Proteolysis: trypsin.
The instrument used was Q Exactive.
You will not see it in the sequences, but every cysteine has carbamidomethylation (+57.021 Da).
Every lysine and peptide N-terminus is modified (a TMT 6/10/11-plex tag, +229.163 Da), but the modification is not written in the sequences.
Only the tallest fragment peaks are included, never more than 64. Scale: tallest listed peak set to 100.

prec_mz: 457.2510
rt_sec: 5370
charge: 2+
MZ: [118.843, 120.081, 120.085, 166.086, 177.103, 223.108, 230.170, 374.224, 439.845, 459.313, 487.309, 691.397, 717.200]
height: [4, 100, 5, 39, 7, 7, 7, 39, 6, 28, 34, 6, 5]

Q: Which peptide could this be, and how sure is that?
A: GSLFGGF
Conf.: good, 95%

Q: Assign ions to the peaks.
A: imm F 120.081, y1 166.086, y2 223.108, whole tag 230.170, b2 374.224, a3 459.313, b3 487.309, b5 691.397

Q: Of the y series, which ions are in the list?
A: y1 and y2.

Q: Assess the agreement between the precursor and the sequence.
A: The calculated m/z equals 457.2527; accordingly, the error equals -3.7 ppm.